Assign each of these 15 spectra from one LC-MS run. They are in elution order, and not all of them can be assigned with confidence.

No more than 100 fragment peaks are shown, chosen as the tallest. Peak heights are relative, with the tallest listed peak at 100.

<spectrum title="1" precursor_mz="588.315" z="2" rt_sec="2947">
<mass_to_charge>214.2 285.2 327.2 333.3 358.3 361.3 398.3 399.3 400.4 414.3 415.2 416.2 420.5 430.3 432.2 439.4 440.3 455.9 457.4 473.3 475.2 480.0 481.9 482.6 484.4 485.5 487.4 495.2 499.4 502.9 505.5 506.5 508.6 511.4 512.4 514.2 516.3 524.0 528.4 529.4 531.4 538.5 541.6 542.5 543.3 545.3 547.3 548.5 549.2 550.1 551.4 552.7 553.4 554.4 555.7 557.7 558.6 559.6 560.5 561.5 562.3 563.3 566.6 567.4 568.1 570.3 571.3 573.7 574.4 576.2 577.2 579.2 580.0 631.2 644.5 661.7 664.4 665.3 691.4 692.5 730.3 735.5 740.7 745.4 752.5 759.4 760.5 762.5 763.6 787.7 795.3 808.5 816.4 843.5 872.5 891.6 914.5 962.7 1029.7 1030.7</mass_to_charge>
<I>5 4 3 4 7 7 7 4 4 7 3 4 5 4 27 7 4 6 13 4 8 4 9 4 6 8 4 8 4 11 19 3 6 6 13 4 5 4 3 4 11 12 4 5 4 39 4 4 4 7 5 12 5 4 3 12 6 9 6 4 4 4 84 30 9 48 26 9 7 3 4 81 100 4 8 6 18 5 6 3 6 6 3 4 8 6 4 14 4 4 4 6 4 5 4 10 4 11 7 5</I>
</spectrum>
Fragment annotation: nothing assigned
Top candidate: no reliable match

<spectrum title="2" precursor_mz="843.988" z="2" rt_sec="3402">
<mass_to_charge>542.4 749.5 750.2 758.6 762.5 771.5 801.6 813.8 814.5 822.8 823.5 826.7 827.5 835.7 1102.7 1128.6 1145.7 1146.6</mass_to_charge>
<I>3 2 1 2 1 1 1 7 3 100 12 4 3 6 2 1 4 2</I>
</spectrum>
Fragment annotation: 542.4 -> y5, 1145.7 -> b10, 814.5 -> b7-NH3, 1128.6 -> b10-NH3, 1146.6 -> b10 isotope
Top candidate: [Carbamyl]-LRIQYGGSVKPANIK (prob. 20%) or LRIQYGGSVK[Carbamyl]PANIK (prob. 15%)
The doubt is over which residue is modified.

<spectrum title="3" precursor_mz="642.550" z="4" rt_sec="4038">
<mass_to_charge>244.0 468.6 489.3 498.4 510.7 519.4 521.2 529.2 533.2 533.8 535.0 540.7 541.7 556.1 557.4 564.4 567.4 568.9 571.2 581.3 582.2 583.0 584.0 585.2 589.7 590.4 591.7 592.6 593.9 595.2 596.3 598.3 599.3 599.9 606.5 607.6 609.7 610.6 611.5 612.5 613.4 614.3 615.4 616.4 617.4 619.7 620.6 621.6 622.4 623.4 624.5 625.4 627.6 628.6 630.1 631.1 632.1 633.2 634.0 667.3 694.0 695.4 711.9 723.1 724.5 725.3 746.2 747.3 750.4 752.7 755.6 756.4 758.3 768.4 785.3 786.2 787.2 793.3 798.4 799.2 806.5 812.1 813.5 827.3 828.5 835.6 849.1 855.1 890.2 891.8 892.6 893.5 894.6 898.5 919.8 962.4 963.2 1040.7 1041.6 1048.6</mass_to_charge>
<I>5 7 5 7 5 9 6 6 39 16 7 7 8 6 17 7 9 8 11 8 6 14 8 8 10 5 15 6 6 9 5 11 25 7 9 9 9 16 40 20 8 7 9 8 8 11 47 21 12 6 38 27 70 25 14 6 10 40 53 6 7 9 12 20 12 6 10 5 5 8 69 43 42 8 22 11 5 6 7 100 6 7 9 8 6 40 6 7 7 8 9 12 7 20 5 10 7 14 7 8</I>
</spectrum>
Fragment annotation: 567.4 -> y9 2+, 711.9 -> y11 2+, 755.6 -> y12 2+, 835.6 -> y13 2+, 595.2 -> y14 3+, 799.2 -> y19 3+, 557.4 -> b4, 785.3 -> b6, 898.5 -> b7, 1040.7 -> b16 2+, 768.4 -> b6-NH3, 786.2 -> b6 isotope
Top candidate: [Carbamyl]-EEVRVEIC[Carbamidomethyl]SEC[Carbamidomethyl]HPFYTGRQK (prob. 35%)

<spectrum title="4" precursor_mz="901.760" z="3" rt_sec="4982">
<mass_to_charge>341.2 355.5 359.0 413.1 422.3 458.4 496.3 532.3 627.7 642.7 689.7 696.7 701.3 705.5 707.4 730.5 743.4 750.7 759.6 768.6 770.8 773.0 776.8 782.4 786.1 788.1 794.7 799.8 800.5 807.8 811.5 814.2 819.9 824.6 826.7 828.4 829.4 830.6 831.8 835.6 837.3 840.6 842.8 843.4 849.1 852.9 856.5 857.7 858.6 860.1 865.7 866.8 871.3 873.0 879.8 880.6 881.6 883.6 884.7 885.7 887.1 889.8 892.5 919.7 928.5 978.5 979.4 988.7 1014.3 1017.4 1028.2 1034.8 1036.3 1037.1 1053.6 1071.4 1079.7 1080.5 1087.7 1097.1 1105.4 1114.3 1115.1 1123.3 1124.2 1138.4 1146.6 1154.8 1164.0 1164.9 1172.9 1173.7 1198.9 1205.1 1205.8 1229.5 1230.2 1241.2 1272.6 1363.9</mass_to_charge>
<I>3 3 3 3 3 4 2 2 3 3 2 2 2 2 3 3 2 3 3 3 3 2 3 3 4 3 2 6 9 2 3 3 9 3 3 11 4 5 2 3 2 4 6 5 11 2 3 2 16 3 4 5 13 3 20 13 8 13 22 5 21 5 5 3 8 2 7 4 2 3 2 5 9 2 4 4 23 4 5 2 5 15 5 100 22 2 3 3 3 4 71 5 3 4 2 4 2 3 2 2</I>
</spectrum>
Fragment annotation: 884.7 -> y16 2+, 1036.3 -> y19 2+, 1079.7 -> y20 2+, 1123.3 -> y21 2+, 1172.9 -> y22 2+, 819.9 -> y23 3+, 849.1 -> y24 3+, 458.4 -> b5, 1114.3 -> y21-H2O 2+ or y21-NH3 2+
Top candidate: TGSIVSSNTSGISVQEMAEGRSDDFK picked at isotope +1 (prob. 98%)
Theoretical neutral mass: 2701.2501 Da
Share of listed intensity explained: 39%
Bonds covered: 7 of 25
Protein's organism: Bacillus subtilis

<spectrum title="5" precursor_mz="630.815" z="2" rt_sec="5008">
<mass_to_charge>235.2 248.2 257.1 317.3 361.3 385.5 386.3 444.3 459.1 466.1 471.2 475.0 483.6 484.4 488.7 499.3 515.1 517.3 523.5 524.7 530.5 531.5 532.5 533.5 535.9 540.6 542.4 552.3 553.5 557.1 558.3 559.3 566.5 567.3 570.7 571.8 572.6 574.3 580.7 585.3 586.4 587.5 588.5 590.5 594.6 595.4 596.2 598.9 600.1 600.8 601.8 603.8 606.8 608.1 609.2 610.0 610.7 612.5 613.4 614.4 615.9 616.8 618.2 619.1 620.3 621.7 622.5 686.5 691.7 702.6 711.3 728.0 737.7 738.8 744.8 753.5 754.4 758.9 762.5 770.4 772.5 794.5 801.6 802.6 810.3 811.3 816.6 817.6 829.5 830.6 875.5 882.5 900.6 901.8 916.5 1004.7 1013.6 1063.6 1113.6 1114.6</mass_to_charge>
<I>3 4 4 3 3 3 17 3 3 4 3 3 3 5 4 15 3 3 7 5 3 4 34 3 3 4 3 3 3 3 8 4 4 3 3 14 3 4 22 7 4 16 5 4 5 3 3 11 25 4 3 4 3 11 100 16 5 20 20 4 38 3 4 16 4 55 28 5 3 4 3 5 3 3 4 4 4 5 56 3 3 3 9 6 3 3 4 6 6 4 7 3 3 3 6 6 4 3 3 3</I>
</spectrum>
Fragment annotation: 762.5 -> y6, 875.5 -> y7, 1004.7 -> y8, 386.3 -> b3, 499.3 -> b4, 1114.6 -> b9, 621.7 -> precursor-H2O 2+
Top candidate: [Carbamyl]-NVEIPQDFQK (prob. 90%)
Theoretical neutral mass: 1259.6146 Da
Share of listed intensity explained: 19%
Bonds covered: 4 of 9
Protein's organism: Bacillus subtilis

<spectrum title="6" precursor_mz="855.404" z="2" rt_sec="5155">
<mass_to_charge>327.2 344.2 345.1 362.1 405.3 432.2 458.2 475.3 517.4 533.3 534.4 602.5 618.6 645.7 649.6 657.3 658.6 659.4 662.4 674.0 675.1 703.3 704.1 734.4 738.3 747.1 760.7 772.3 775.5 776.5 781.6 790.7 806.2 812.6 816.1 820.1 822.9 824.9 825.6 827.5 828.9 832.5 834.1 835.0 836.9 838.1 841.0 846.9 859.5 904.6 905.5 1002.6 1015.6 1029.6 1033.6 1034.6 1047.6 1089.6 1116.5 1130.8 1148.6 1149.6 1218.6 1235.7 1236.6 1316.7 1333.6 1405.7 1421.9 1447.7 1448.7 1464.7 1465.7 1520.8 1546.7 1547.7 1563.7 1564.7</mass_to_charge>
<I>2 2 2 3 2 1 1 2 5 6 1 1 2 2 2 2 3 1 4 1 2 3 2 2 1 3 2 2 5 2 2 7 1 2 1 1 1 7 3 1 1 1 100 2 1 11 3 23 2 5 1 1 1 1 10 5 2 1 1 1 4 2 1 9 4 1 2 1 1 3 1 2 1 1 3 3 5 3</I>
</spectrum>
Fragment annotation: 533.3 -> y4, 662.4 -> y5, 775.5 -> y6, 904.6 -> y7, 1033.6 -> y8, 517.4 -> y8 2+, 1148.6 -> y9, 1235.7 -> y10, 703.3 -> y12 2+, 747.1 -> y13 2+, 362.1 -> b4, 475.3 -> b5, 1333.6 -> b12, 1563.7 -> b14, 344.2 -> b4-H2O, 1447.7 -> b13-NH3, 1546.7 -> b14-NH3, 534.4 -> y4 isotope, 776.5 -> y6 isotope, 905.5 -> y7 isotope, 1034.6 -> y8 isotope, 1149.6 -> y9 isotope, 1236.6 -> y10 isotope, 1448.7 -> b13-NH3 isotope, 1547.7 -> b14-NH3 isotope, 1564.7 -> b14 isotope
Top candidate: [Carbamyl]-SSSGLSDEEIERMVK (prob. 90%)
Theoretical neutral mass: 1708.7938 Da
Share of listed intensity explained: 30%
Bonds covered: 12 of 14
Protein's organism: Bacillus subtilis

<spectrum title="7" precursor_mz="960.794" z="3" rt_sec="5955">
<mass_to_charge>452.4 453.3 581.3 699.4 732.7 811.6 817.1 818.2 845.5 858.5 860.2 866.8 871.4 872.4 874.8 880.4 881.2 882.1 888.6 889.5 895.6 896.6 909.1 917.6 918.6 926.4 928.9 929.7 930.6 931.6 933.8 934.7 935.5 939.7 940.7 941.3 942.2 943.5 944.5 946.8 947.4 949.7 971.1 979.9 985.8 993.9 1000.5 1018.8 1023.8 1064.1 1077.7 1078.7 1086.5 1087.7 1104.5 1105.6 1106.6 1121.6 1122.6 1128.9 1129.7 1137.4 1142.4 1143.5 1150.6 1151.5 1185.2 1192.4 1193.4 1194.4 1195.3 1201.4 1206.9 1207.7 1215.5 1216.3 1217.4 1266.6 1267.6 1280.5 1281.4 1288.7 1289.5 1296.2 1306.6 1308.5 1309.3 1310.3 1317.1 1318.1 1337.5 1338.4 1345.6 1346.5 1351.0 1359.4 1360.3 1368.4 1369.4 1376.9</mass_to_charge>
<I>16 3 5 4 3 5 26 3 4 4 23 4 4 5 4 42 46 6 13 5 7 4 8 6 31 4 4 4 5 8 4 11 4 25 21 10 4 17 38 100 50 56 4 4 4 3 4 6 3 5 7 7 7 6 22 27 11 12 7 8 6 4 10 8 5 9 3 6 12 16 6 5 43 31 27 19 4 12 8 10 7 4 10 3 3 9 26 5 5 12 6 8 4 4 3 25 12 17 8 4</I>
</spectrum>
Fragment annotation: nothing assigned
Top candidate: unassigned

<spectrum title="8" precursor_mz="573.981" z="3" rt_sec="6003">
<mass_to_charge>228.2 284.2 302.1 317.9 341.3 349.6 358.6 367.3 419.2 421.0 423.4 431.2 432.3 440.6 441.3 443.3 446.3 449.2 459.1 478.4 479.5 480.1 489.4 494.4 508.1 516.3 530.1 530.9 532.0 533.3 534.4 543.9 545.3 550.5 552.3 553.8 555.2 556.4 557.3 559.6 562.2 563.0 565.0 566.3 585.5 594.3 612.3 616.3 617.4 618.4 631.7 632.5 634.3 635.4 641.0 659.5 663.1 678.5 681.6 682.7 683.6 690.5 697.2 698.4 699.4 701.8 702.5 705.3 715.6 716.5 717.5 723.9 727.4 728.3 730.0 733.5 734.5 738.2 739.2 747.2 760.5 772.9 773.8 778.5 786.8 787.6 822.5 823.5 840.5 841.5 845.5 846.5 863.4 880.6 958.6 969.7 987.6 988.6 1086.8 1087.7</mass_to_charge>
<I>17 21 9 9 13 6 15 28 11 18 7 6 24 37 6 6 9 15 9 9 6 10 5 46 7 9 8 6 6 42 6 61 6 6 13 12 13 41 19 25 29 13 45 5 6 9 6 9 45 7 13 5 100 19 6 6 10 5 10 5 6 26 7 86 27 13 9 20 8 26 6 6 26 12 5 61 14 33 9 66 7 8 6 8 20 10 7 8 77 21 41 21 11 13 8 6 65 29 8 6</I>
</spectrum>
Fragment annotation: 419.2 -> y3, 533.3 -> y4, 634.3 -> y5, 317.9 -> y5 2+, 733.5 -> y6, 367.3 -> y6 2+, 880.6 -> y7, 440.6 -> y7 2+, 641.0 -> y11 2+, 690.5 -> y12 2+, 747.2 -> y13 2+, 228.2 -> b2, 341.3 -> b3, 727.4 -> b7, 840.5 -> b8, 421.0 -> b8 2+, 987.6 -> b9, 494.4 -> b9 2+, 543.9 -> b10 2+, 701.8 -> b13 2+, 516.3 -> y4-NH3, 617.4 -> y5-NH3, 423.4 -> b4-NH3, 823.5 -> b8-NH3, 778.5 -> b14-H2O 2+, 594.3 -> b11 2+ or b6-H2O, 534.4 -> y4 isotope, 618.4 -> y5-NH3 isotope, 635.4 -> y5 isotope, 728.3 -> b7 isotope, 734.5 -> y6 isotope, 841.5 -> b8 isotope, 988.6 -> b9 isotope
Top candidate: VQLVGDDLFVTNTK[Carbamyl]K (prob. 90%)
Theoretical neutral mass: 1718.9203 Da
Share of listed intensity explained: 51%
Bonds covered: 10 of 14
Protein's organism: Bacillus subtilis

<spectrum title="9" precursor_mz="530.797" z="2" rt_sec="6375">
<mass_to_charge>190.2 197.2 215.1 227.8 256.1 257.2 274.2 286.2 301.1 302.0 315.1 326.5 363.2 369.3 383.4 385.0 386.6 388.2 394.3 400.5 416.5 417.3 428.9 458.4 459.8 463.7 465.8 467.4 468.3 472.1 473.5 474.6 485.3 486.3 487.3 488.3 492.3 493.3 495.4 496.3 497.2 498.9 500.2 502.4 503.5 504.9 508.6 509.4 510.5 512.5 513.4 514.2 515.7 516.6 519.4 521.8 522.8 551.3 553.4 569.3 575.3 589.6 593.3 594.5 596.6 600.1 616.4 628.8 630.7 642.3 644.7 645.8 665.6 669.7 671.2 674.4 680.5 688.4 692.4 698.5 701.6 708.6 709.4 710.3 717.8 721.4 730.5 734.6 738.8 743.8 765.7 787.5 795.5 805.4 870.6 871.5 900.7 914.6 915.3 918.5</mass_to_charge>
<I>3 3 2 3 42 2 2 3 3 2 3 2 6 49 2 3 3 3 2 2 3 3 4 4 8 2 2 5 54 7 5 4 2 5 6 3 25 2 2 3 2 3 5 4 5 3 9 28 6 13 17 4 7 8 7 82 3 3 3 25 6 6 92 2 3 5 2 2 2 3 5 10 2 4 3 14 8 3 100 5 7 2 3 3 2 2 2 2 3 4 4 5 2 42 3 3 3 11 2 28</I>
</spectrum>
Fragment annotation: 363.2 -> y3, 492.3 -> y4, 593.3 -> y5, 692.4 -> y6, 805.4 -> y7, 918.5 -> y8, 256.1 -> b2, 369.3 -> b3, 468.3 -> b4, 569.3 -> b5, 914.6 -> b8, 575.3 -> y5-H2O, 674.4 -> y6-H2O, 787.5 -> y7-H2O, 680.5 -> b6-H2O, 795.5 -> b7-H2O, 521.8 -> precursor-H2O 2+, 493.3 -> y4 isotope
Top candidate: [Carbamyl]-VLLVTEDTK (prob. 90%)
Theoretical neutral mass: 1059.5812 Da
Share of listed intensity explained: 63%
Bonds covered: 7 of 8
Protein's organism: Bacillus subtilis

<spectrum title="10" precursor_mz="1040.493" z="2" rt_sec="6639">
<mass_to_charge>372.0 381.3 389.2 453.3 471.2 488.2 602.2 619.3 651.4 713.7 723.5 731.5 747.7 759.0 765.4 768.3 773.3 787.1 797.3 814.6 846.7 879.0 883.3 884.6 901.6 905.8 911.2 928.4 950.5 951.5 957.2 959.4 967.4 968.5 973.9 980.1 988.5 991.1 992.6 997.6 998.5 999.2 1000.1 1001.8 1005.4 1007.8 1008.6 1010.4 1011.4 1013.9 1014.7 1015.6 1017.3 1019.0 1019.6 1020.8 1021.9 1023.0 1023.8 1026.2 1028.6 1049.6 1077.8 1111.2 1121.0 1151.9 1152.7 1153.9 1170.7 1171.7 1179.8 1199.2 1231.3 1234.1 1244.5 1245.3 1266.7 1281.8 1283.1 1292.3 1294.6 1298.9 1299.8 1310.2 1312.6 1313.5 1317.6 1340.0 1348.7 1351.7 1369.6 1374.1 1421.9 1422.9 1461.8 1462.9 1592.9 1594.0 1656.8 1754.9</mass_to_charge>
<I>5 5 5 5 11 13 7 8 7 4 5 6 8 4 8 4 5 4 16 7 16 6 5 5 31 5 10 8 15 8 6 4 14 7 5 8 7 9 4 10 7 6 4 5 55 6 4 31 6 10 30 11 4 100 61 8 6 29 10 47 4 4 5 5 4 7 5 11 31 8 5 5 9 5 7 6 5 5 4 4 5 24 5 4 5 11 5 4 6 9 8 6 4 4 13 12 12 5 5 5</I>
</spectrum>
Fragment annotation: 651.4 -> y5, 814.6 -> y6, 901.6 -> y7, 1014.7 -> y8, 1170.7 -> y10, 1298.9 -> y11, 1461.8 -> y12, 731.5 -> y12 2+, 1592.9 -> y13, 846.7 -> y14 2+, 911.2 -> y15 2+, 389.2 -> b3, 488.2 -> b4, 619.3 -> b5, 967.4 -> b8, 1179.8 -> b10, 1266.7 -> b11, 1656.8 -> b14, 997.6 -> y8-NH3, 1281.8 -> y11-NH3, 950.5 -> b8-NH3, 1049.6 -> b9-NH3, 797.3 -> y13 2+ or y6-NH3, 951.5 -> b8-NH3 isotope, 968.5 -> b8 isotope, 998.5 -> y8-NH3 isotope, 1015.6 -> y8 isotope, 1171.7 -> y10 isotope, 1299.8 -> y11 isotope, 1462.9 -> y12 isotope, 1594.0 -> y13 isotope
Top candidate: [Carbamyl]-SEEVMYQGVLSYARNYK (prob. 80%)

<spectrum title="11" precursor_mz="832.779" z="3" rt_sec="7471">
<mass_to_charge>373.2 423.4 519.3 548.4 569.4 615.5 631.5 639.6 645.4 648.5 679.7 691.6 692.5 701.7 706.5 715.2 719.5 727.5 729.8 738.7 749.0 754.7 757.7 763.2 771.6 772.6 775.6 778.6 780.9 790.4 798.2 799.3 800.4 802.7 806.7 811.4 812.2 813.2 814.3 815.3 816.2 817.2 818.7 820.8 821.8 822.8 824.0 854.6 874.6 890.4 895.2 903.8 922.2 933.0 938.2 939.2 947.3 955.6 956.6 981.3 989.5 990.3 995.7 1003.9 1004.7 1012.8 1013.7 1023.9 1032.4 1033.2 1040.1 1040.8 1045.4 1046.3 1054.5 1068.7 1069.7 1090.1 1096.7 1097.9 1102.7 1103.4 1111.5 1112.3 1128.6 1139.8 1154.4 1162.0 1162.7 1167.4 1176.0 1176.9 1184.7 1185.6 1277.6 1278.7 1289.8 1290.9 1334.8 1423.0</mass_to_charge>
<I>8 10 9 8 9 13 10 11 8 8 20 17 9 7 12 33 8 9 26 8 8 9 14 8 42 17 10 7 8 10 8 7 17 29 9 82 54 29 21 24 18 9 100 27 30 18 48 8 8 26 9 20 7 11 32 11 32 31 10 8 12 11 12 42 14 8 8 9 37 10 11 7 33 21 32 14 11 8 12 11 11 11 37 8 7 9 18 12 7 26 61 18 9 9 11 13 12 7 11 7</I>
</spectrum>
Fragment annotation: 854.6 -> y7, 955.6 -> y8, 1068.7 -> y9, 615.5 -> b11 2+, 679.7 -> b12 2+, 715.2 -> b13 2+, 771.6 -> b14 2+, 821.8 -> b15 2+, 548.4 -> b15 3+, 903.8 -> b16 2+, 947.3 -> b17 2+, 1003.9 -> b18 2+, 1054.5 -> b19 2+, 1111.5 -> b20 2+, 1176.0 -> b21 2+, 373.2 -> y3-NH3, 938.2 -> b17-H2O 2+, 956.6 -> y8 isotope, 1069.7 -> y9 isotope
Top candidate: [Carbamyl]-VRRFLEGAGLSQAITYSLTNEK (prob. 50%)

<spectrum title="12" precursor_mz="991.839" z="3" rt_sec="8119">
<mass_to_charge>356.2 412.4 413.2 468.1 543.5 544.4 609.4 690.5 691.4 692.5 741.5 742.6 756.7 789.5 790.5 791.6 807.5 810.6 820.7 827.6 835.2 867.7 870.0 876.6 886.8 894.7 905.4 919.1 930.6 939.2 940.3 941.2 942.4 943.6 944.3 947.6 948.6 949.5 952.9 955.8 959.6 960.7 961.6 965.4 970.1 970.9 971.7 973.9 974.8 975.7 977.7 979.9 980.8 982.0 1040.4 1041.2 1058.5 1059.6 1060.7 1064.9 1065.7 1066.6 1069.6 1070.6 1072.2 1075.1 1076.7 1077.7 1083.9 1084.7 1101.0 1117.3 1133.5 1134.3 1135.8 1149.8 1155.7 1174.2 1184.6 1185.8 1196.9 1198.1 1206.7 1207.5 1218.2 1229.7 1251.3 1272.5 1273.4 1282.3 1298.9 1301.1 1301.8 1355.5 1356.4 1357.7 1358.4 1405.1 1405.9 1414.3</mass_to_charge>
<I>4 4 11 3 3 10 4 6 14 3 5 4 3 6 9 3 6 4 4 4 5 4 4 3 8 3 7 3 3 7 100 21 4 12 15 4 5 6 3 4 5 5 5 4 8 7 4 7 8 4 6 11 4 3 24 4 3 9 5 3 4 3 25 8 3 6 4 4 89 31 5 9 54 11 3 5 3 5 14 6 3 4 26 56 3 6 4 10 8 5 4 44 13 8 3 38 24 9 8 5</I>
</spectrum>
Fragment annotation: 609.4 -> y5, 827.6 -> y7, 1069.6 -> y10, 1184.6 -> y11, 940.3 -> y17 2+, 1040.4 -> y19 2+, 1083.9 -> y20 2+, 1133.5 -> y21 2+, 1207.5 -> y22 2+, 1272.5 -> y23 2+, 1301.1 -> y24 2+, 1357.7 -> y25 2+, 413.2 -> b4-NH3, 544.4 -> b5-NH3, 691.4 -> b6-NH3, 790.5 -> b7-NH3, 1405.1 -> b26-H2O 2+, 886.8 -> b16-H2O 2+ or b16-NH3 2+, 944.3 -> b17-H2O 2+ or b17-NH3 2+, 692.5 -> b6-NH3 isotope, 791.6 -> b7-NH3 isotope, 1070.6 -> y10 isotope, 1185.8 -> y11 isotope
Top candidate: QMLGMFVSTVPLRTN[Deamidated]IDGGQAFSEFVK (prob. 70%) or QMLGMFVSTVPLRTNIDGGQAFSEFVK picked at isotope +1 (prob. 20%)
Deamidation and a 13C precursor both add about 1 Da.
Protein's organism: Bacillus subtilis

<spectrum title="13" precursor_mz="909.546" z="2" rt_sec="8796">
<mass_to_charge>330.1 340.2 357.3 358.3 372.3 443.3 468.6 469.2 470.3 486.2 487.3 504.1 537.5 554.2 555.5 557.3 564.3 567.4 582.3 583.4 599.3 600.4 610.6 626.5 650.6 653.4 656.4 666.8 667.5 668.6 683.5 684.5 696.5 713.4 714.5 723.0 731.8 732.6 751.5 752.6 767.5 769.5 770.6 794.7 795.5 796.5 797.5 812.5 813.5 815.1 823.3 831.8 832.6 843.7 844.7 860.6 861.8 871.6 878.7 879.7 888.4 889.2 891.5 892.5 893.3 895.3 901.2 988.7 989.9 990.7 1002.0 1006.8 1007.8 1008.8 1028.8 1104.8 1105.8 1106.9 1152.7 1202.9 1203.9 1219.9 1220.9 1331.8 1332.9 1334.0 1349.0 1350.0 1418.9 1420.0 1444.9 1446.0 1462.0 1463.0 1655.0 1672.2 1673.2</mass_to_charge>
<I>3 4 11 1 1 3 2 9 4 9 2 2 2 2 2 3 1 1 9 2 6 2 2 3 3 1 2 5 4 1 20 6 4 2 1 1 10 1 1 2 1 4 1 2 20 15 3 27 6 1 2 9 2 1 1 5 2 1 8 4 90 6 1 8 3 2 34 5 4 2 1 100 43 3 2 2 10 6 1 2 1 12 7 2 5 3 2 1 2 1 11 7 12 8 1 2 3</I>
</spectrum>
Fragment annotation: 626.5 -> y5, 683.5 -> y6, 1006.8 -> y9, 504.1 -> y9 2+, 1105.8 -> y10, 1219.9 -> y11, 610.6 -> y11 2+, 1332.9 -> y12, 1462.0 -> y13, 831.8 -> y15 2+, 486.2 -> b4, 599.3 -> b5, 812.5 -> b7, 1202.9 -> y11-NH3, 469.2 -> b4-NH3, 696.5 -> b6-NH3, 795.5 -> b7-NH3, 892.5 -> b8-NH3, 357.3 -> y3 or b3, 731.8 -> y13 2+ or b13 2+, 1444.9 -> b13-NH3 or y13-NH3, 487.3 -> b4 isotope, 600.4 -> b5 isotope, 684.5 -> y6 isotope, 813.5 -> b7 isotope, 1007.8 -> y9 isotope, 1106.9 -> y10 isotope, 1203.9 -> y11-NH3 isotope, 1220.9 -> y11 isotope, 1334.0 -> y12 isotope, 1463.0 -> y13 isotope
Top candidate: [Carbamyl]-LAEELNVPLLGRIPLK (prob. 85%)
Theoretical neutral mass: 1817.0775 Da
Share of listed intensity explained: 56%
Bonds covered: 8 of 15
Protein's organism: Bacillus subtilis

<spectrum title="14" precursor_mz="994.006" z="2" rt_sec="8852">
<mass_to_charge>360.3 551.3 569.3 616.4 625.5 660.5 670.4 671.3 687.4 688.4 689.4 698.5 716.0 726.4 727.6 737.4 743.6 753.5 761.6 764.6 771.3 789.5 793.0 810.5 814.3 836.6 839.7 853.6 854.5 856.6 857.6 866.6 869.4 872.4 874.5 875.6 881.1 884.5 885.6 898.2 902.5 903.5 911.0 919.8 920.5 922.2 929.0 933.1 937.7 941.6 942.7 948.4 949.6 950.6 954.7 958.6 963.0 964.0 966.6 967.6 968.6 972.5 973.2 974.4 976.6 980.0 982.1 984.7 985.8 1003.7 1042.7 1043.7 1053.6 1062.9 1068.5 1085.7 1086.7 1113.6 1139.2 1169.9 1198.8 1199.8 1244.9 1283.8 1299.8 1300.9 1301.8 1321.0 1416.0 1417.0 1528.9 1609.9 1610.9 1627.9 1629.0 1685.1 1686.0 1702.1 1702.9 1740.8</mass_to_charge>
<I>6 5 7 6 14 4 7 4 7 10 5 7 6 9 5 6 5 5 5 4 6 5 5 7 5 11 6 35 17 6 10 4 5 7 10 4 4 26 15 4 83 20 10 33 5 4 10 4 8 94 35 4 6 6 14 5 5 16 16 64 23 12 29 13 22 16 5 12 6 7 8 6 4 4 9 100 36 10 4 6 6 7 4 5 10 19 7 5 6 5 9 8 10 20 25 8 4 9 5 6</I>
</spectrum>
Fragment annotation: 360.3 -> y3, 687.4 -> y6, 984.7 -> y9, 1085.7 -> y10, 1198.8 -> y11, 1299.8 -> y12, 743.6 -> y14 2+, 836.6 -> y16 2+, 688.4 -> b6, 789.5 -> b7, 902.5 -> b8, 1003.7 -> b9, 1528.9 -> b14, 1627.9 -> b15, 966.6 -> y9-H2O, 771.3 -> b7-H2O, 884.5 -> b8-H2O, 1609.9 -> b15-H2O, 919.8 -> b17-H2O 2+, 874.5 -> a8, 689.4 -> b6 isotope, 885.6 -> b8-H2O isotope, 903.5 -> b8 isotope, 985.8 -> y9 isotope, 1086.7 -> y10 isotope, 1629.0 -> b15 isotope
Top candidate: WEEGGETLTPSLDLVGK[Carbamyl]I (prob. 85%)
Theoretical neutral mass: 1985.9946 Da
Share of listed intensity explained: 39%
Bonds covered: 9 of 17
Protein's organism: Bacillus subtilis

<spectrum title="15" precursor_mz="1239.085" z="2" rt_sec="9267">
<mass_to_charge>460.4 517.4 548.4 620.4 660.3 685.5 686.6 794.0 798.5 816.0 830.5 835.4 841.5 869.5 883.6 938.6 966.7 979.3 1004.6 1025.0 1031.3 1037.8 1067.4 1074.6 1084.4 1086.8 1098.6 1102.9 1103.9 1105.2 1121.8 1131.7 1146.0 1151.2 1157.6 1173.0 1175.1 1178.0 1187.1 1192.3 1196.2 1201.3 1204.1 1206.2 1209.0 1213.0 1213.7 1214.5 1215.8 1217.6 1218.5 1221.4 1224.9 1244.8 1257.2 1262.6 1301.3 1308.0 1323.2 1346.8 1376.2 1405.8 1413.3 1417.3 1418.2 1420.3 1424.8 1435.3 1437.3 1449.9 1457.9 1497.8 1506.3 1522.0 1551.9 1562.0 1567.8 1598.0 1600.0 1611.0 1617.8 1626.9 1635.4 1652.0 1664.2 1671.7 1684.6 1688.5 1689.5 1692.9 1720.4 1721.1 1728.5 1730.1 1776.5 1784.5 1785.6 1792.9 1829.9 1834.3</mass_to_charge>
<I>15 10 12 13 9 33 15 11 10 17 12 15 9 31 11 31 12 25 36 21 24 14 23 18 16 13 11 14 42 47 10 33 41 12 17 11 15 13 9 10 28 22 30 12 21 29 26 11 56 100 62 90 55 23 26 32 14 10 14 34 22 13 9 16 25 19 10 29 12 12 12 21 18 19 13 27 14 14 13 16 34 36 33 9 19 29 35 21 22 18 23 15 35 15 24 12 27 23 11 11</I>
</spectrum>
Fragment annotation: 685.5 -> y7, 1131.7 -> y11, 1262.6 -> y12, 460.4 -> b4, 1215.8 -> b11, 1346.8 -> b12, 1792.9 -> b16, 798.5 -> y8-H2O, 1074.6 -> y10 or a10, 686.6 -> y7 isotope
Top candidate: [Carbamyl]-DMGIALEEAELMGEEMPGLSLAK (prob. 40%)

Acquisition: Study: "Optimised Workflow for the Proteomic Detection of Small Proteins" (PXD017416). Origin (species): Bacillus subtilis subsp. subtilis str. 168. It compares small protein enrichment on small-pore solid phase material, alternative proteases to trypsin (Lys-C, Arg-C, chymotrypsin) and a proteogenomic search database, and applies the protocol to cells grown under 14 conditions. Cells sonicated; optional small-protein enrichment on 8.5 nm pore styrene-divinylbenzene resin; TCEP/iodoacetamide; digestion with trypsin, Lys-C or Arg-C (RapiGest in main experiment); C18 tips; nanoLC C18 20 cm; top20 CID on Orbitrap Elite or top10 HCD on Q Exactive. Experimental condition: strain: 168 trp+; material: cells; extract: Lys-C digest; method: LTQ Orbitrap Elite, CID. Protein cleavage by trypsin. Tandem mass spectra were obtained by CID. Fragments were measured at unit resolution, so match them within 0.5 m/z.